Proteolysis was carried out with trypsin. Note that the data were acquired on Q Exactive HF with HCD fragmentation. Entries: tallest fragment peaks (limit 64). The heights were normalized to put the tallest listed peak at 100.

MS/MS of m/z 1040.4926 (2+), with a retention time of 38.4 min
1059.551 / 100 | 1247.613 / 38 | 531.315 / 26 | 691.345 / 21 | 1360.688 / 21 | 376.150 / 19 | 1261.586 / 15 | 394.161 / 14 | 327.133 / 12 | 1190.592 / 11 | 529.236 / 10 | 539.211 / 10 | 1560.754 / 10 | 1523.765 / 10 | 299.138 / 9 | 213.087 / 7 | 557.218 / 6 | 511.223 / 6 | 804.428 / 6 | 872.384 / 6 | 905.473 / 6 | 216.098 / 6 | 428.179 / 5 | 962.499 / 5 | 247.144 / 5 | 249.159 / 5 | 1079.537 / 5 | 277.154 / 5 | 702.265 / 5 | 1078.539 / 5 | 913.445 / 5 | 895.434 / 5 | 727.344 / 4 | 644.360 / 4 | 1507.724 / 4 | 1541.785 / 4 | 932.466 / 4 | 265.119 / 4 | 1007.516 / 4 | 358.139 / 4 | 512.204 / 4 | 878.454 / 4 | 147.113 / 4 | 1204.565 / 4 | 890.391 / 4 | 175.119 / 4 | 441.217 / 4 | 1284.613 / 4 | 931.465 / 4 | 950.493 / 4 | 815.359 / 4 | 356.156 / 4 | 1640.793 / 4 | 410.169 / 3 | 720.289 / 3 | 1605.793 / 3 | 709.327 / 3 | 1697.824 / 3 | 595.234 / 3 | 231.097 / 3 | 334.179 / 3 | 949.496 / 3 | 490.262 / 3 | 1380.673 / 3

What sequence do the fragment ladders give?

Neutral precursor mass: 2078.971 Da, from m/z 1040.4926 at charge 2+.

y series, read from the C-terminus, starting from water plus a proton (19.018):
y1 147.113: +128.095 = K
y(n) 531.315: +384.202 = an unassigned stretch
y(n) 691.345: +160.030 = C(+57.02)
y(n) 804.428: +113.083 = L/I
y(n) 905.473: +101.045 = T
y(n) 962.499: +57.026 = G
y(n) 1059.551: +97.052 = P
y(n) 1190.592: +131.041 = M
y(n) 1247.613: +57.021 = G
y(n) 1360.688: +113.075 = L/I
y(n) 1523.765: +163.077 = Y
Taking the last y ion from MH+ leaves 556.21 = an unassigned stretch

The b ions, taken from the N-terminus, build up from a proton (1.007):
b2 231.097: +230.090 = a gap (could be E + T, or M + V, in either order)
b3 394.161: +163.064 = Y
b4 557.218: +163.057 = Y
b5 720.289: +163.071 = Y
b7 890.391: +170.102 = a gap (could be A + V, or G + L/I, in either order)

Sequence with mass gaps: (230.090 Da)YYYLGMPGTLC(cam)(384.202 Da)K. L = Leu or Ile.

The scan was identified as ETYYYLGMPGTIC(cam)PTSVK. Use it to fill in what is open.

- ET: calculated 230.090, observed 230.090
- PTSV: calculated 384.201, observed 384.202
Its calculated mass is 2078.969 Da, and the precursor gives 2078.971.

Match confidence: 99%
Ion assignments: y1 +K = 147.11; y5 = 531.32; y6 +C(cam) = 691.35; y7 +I = 804.43; y8 +T = 905.47; y9 +G = 962.50; y10 +P = 1059.55; y11 +M = 1190.59; y12 +G = 1247.61; y13 +L = 1360.69; y14 +Y = 1523.77; b2 +ET = 231.10; b3 +Y = 394.16; b4 +Y = 557.22; b5 +Y = 720.29; b7 +LG = 890.39; b2-H2O = 213.09; b3-H2O = 376.15; b4-H2O = 539.21; b6-H2O = 815.36; b7-H2O = 872.38; internal YL-CO = 249.16; internal TY = 265.12; internal YL = 277.15; internal YY-CO = 299.14; internal YY = 327.13; internal TYY-H2O = 410.17; internal TYY = 428.18